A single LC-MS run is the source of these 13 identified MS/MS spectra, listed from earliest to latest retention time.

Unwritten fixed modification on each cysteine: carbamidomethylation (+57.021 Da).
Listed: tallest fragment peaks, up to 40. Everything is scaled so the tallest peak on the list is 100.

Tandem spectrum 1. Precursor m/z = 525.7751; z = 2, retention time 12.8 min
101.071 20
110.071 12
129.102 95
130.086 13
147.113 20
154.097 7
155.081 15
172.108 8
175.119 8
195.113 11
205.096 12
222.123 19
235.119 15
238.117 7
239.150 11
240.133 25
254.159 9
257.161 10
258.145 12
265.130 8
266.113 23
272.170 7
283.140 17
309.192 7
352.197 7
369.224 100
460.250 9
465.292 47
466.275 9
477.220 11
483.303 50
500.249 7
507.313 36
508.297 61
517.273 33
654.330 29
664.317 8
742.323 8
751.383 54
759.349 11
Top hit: [Carbamyl]-KQPHGGQQK
Confidence: 0.99
Other candidates: none
Modified residues: carbamylation on the N-terminus | Calculated monoisotopic mass: 1049.5366 Da | Share of listed intensity explained: 54% | Stretches of unproven order: G6-Q8
Fragment assignments:
101.071: imm Q
110.071: imm H
129.102: y1-H2O
130.086: y1-NH3
147.113: y1
172.108: b1
257.161: y2-H2O
258.145: y2-NH3
272.170: a2
283.140: b2-NH3
369.224: a3
460.250: y4
477.220: PHGGQ internal
500.249: y5-NH3
517.273: y5
654.330: y6
751.383: y7
759.349: b7-NH3

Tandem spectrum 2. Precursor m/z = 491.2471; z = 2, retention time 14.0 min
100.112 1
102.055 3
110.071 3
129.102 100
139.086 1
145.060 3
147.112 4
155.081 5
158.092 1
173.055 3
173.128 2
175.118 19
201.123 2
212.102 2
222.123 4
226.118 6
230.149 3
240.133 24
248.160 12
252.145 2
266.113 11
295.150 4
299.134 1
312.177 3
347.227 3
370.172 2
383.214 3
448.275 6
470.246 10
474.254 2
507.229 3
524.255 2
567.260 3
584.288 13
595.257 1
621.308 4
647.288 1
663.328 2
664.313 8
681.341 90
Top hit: [Carbamyl]-EKPNSAHR
Confidence: 0.99
Other candidates: none
Modified residues: carbamylation on the N-terminus | Calculated monoisotopic mass: 980.4788 Da | Share of listed intensity explained: 47% | Stretches of unproven order: none
Fragment assignments:
102.055: imm E
110.071: imm H
145.060: a1
158.092: y1-NH3
173.055: b1
175.118: y1
212.102: PN internal
295.150: y2-NH3
299.134: PNS internal
312.177: y2
370.172: PNSA internal
383.214: y3
470.246: y4
507.229: PNSAH internal
567.260: y5-NH3
584.288: y5
663.328: y6-H2O
664.313: y6-NH3
681.341: y6

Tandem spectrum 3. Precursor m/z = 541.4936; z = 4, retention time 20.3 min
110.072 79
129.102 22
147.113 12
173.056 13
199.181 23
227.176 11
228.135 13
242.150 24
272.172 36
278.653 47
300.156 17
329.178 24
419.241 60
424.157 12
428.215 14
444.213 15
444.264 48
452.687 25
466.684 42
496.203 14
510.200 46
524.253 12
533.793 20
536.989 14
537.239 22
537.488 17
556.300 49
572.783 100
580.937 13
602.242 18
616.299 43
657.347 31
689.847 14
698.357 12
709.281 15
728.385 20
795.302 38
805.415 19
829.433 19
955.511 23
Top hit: [Carbamyl]-ENHGQADHSPSMTATHFPR
Confidence: 0.99
Other candidates: none
Modified residues: carbamylation on the N-terminus | Calculated monoisotopic mass: 2161.9348 Da | Share of listed intensity explained: 69% | Stretches of unproven order: N2-H3, G4-D7, P18-R19
Fragment assignments:
110.072: imm H
173.056: b1
272.172: y2
278.653: y4++
329.178: y5++
419.241: y3
424.157: b3
466.684: b8++
510.200: b9++
524.253: y9++
536.989: p-H2O++++
537.239: p-NH3++++
537.488: p-NH3++++ isotope
556.300: y4
572.783: y10++
602.242: b11++
616.299: y11++
657.347: y5
709.281: b13-H2O++
728.385: y6
795.302: b7
829.433: y7

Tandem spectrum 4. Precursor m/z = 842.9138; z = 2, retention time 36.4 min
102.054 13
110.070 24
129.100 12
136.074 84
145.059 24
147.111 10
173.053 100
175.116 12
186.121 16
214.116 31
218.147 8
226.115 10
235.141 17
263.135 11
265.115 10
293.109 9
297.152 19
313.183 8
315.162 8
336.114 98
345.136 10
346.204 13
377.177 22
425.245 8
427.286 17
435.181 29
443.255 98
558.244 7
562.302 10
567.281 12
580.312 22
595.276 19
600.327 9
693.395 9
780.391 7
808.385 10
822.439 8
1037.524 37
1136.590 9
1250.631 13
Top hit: [Carbamyl]-EYVNVSQELHPGAAK
Confidence: 0.99
Other candidates: none
Modified residues: carbamylation on the N-terminus | Calculated monoisotopic mass: 1683.8216 Da | Share of listed intensity explained: 85% | Stretches of unproven order: S6-Q7, G12-A13
Fragment assignments:
102.054: imm E
110.070: imm H
129.100: y1-H2O
136.074: imm Y
145.059: a1
147.111: y1
173.053: b1
186.121: VN-CO internal
214.116: VN internal
218.147: y2
226.115: PGA internal
235.141: YV-CO internal
263.135: YV internal
297.152: PGAA internal
313.183: VNV internal
315.162: VSQ internal
336.114: b2
345.136: SQE internal
346.204: y4
377.177: YVN internal
435.181: b3
443.255: y5
580.312: y6
693.395: y7
822.439: y8
1037.524: y10
1136.590: y11
1250.631: y12

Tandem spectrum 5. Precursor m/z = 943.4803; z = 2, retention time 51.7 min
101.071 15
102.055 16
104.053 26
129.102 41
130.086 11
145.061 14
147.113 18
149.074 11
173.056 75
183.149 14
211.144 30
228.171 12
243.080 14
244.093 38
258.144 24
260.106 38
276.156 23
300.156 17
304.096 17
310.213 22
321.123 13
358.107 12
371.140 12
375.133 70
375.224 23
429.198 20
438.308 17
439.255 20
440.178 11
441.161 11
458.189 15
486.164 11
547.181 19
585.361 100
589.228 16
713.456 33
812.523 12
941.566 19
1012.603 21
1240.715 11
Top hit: [Carbamyl]-EMQDVDLAEVKPLVEK
Confidence: 0.99
Other candidates: none
Modified residues: carbamylation on the N-terminus | Calculated monoisotopic mass: 1884.9503 Da | Share of listed intensity explained: 88% | Stretches of unproven order: Q3-D4, D6-L7, P12-L13
Fragment assignments:
101.071: imm Q
102.055: imm E
104.053: imm M
129.102: y1-H2O
130.086: y1-NH3
145.061: a1
147.113: y1
173.056: b1
183.149: PL-CO internal
211.144: PL internal
228.171: VK internal
244.093: QD internal
258.144: y2-H2O
260.106: MQ internal
276.156: y2
300.156: DLA internal
304.096: b2
310.213: PLV internal
375.133: MQD internal
375.224: y3
429.198: DLAE internal
438.308: VKPL internal
439.255: PLVE internal
458.189: QDVD internal
547.181: b4
585.361: y5
713.456: y6
812.523: y7
941.566: y8
1012.603: y9
1240.715: y11

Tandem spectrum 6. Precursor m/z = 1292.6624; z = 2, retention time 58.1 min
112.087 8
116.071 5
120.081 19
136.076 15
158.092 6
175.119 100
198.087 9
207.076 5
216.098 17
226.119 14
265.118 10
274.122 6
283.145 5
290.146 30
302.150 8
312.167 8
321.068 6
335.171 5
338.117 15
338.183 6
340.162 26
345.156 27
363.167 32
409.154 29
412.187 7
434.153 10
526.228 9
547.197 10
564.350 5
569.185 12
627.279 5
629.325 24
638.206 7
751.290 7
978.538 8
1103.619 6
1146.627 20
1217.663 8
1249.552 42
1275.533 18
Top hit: [Carbamyl]-ATFYTPQNPSSLAPAPLRPLEDR
Confidence: 0.90
Other candidates: none
Modified residues: carbamylation on the N-terminus | Calculated monoisotopic mass: 2583.3082 Da | Share of listed intensity explained: 66% | Stretches of unproven order: A1-T2, P6-R18, P19-E21
Fragment assignments:
112.087: imm R-NH3
120.081: imm F
136.076: imm Y
158.092: y1-NH3
175.119: y1
198.087: b2-H2O
216.098: b2
226.119: PQ internal
265.118: YT internal
290.146: y2
335.171: a3
340.162: PQN internal
345.156: b3-H2O
363.167: b3
412.187: TFY internal
526.228: b4
627.279: b5
629.325: y5
978.538: y8-NH3
1146.627: y10-NH3
1217.663: y11-NH3

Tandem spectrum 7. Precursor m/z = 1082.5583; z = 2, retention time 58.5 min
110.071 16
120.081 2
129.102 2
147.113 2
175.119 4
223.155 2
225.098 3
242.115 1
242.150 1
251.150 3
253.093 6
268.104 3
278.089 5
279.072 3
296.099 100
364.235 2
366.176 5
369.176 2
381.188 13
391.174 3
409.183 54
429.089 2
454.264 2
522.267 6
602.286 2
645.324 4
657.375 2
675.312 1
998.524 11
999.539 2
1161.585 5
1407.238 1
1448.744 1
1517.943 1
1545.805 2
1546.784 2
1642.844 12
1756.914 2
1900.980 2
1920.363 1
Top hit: [Carbamyl]-DHILPPSSIYPSVLASGPDR
Confidence: 0.90
Other candidates: none
Modified residues: carbamylation on the N-terminus | Calculated monoisotopic mass: 2163.0960 Da | Share of listed intensity explained: 85% | Stretches of unproven order: D1-H2, S7-I9, P11-L14, A15-D19
Fragment assignments:
110.071: imm H
175.119: y1
223.155: HI-CO internal
242.115: SGP internal
251.150: HI internal
268.104: a2
278.089: b2-H2O
296.099: b2
364.235: HIL internal
369.176: PPSS internal
381.188: a3
391.174: b3-H2O
409.183: b3
522.267: b4
602.286: y6
645.324: PPSSIY internal
998.524: y10
1161.585: y11
1448.744: y14
1545.805: y15
1642.844: y16

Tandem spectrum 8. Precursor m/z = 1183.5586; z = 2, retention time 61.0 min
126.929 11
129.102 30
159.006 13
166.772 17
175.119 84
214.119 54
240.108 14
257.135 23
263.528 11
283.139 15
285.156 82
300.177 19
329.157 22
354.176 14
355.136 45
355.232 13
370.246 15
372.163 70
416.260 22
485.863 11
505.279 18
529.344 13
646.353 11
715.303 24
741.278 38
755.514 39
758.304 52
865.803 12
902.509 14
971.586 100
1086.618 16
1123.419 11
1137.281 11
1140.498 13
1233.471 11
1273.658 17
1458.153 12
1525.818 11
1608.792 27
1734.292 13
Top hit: [Carbamyl]-GRDPSSDTYEEDSELLLQIR
Confidence: 0.90
Other candidates: none
Modified residues: carbamylation on the N-terminus | Calculated monoisotopic mass: 2365.1034 Da | Share of listed intensity explained: 53% | Stretches of unproven order: G1-R2, P4-D7, T8-E11, S13-E14, Q18-I19
Fragment assignments:
175.119: y1
240.108: b2-NH3
257.135: b2
355.136: b3-NH3
355.232: LLQ internal
372.163: b3
416.260: y3
529.344: y4
741.278: b7-NH3
755.514: y6
758.304: b7
971.586: y8
1086.618: y9
1608.792: y13

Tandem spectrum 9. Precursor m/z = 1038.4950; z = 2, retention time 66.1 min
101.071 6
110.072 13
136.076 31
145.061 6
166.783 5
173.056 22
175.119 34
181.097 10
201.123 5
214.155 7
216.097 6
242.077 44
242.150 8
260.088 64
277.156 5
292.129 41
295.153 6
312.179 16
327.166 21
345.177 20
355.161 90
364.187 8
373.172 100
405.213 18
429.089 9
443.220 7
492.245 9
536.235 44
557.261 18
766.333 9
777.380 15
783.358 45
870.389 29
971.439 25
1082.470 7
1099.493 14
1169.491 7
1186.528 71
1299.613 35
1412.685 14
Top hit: [Carbamyl]-ESLYQLLSQTSPENMHR
Confidence: 0.99
Other candidates: none
Modified residues: carbamylation on the N-terminus | Calculated monoisotopic mass: 2074.9742 Da | Share of listed intensity explained: 95% | Stretches of unproven order: P12-E13
Fragment assignments:
101.071: imm Q
110.072: imm H
136.076: imm Y
145.061: a1
173.056: b1
175.119: y1
201.123: SL internal
214.155: QL-CO internal
216.097: SQ internal
242.077: b2-H2O
242.150: QL internal
260.088: b2
277.156: LY internal
292.129: YQ internal
295.153: y2-NH3
312.179: y2
345.177: a3
355.161: b3-H2O
364.187: SLY internal
373.172: b3
405.213: LYQ internal
443.220: y3
492.245: SLYQ internal
536.235: b4
557.261: y4
766.333: y6-NH3
777.380: b6
783.358: y6
870.389: y7
971.439: y8
1082.470: y9-NH3
1099.493: y9
1169.491: y10-NH3
1186.528: y10
1299.613: y11
1412.685: y12

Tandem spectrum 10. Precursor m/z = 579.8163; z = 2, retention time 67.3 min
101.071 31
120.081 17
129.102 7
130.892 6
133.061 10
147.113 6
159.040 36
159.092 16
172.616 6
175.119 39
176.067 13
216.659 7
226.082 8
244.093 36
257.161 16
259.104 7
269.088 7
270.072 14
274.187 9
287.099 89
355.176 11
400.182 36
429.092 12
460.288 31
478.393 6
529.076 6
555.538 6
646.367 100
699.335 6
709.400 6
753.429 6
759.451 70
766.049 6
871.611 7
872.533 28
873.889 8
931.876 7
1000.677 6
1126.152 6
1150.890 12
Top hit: [Carbamyl]-DQLIWSVVR
Confidence: 0.99
Other candidates: none
Modified residues: carbamylation on the N-terminus | Calculated monoisotopic mass: 1157.6193 Da | Share of listed intensity explained: 70% | Stretches of unproven order: S6-V7
Fragment assignments:
101.071: imm Q
159.040: b1
159.092: imm W
175.119: y1
257.161: y2-NH3
259.104: a2
269.088: b2-H2O
270.072: b2-NH3
274.187: y2
287.099: b2
400.182: b3
460.288: y4
646.367: y5
759.451: y6
872.533: y7

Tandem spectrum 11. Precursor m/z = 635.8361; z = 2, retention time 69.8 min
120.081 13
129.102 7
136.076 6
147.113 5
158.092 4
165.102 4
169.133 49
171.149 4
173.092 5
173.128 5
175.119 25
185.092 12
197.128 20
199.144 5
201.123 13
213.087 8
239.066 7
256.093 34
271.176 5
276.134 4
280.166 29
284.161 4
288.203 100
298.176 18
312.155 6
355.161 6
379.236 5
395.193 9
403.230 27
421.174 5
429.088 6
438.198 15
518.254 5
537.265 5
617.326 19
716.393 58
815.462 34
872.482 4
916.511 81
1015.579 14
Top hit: [Carbamyl]-DPVTVVVDDLR
Confidence: 0.99
Other candidates: none
Modified residues: carbamylation on the N-terminus | Calculated monoisotopic mass: 1269.6565 Da | Share of listed intensity explained: 84% | Stretches of unproven order: D1-P2
Fragment assignments:
158.092: y1-NH3
169.133: PV-CO internal
171.149: VV-CO internal
173.128: VT-CO internal
175.119: y1
197.128: PV internal
199.144: VV internal
201.123: VT internal
256.093: b2
271.176: y2-NH3
280.166: PVT-H2O internal
288.203: y2
298.176: PVT internal
355.161: b3
403.230: y3
438.198: b4-H2O
518.254: y4
537.265: b5-H2O
617.326: y5
716.393: y6
815.462: y7
916.511: y8
1015.579: y9

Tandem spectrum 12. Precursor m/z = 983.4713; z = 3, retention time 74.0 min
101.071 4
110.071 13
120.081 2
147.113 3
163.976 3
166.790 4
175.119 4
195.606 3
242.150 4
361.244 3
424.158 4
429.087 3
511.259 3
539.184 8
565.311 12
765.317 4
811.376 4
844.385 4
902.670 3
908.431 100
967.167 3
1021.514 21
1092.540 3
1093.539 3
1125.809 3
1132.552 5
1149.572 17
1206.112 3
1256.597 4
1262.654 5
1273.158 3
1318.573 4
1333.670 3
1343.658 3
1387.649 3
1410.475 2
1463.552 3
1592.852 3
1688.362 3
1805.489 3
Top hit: [Carbamyl]-DQHDTFFLRDPAEALQLPMDYVQR
Confidence: 0.90
Other candidates: none
Modified residues: carbamylation on the N-terminus | Calculated monoisotopic mass: 2947.3923 Da | Share of listed intensity explained: 76% | Stretches of unproven order: D1-H3, T5-D10, P11-A14, M19-D20, Y21-Q23
Fragment assignments:
101.071: imm Q
110.071: imm H
120.081: imm F
175.119: y1
242.150: LQ internal
424.158: b3
511.259: y8++
539.184: b4
565.311: y4
811.376: y6
908.431: y7
1021.514: y8
1132.552: y9-NH3
1149.572: y9
1262.654: y10
1318.573: b10
1387.649: b23++

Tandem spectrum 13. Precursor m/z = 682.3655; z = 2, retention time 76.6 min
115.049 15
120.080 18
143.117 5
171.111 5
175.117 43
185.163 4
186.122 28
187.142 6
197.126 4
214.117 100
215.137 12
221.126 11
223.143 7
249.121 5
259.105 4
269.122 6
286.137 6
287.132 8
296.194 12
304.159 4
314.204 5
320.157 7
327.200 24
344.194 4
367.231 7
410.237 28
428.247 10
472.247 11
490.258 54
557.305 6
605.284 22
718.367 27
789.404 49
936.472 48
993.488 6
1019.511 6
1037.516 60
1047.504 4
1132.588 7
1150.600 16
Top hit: [Carbamyl]-AVLTFALDSVER
Confidence: 0.99
Other candidates: none
Modified residues: carbamylation on the N-terminus | Calculated monoisotopic mass: 1362.7143 Da | Share of listed intensity explained: 92% | Stretches of unproven order: S9-V10
Fragment assignments:
115.049: b1
120.080: imm F
175.117: y1
186.122: a2
187.142: LT-CO internal
197.126: LT-H2O internal
214.117: b2
215.137: LT internal
221.126: TF-CO internal
249.121: TF internal
287.132: y2-NH3
296.194: VLT-H2O internal
304.159: y2
314.204: VLT internal
320.157: TFA internal
327.200: b3
410.237: b4-H2O
428.247: b4
472.247: y4-H2O
490.258: y4
557.305: b5-H2O
605.284: y5
718.367: y6
789.404: y7
936.472: y8
1019.511: y9-H2O
1037.516: y9
1132.588: y10-H2O
1150.600: y10

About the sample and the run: Sample species: Homo sapiens. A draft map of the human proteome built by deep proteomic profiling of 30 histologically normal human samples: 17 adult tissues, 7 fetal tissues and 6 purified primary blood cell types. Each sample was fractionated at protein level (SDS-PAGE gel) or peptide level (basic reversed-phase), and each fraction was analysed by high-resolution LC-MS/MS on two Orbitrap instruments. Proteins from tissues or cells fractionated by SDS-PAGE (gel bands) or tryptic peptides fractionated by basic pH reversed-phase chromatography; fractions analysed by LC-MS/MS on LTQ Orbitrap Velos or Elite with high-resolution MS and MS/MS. Sample conditions: clinical group: histologically normal; time: adult; material: CD4+ T cells; extract: basic reversed-phase peptide fractionation; method: basic reversed-phase fractionation, LTQ Orbitrap Velos; fraction: 17. Proteins were proteolysed with trypsin. Fragmentation used: HCD.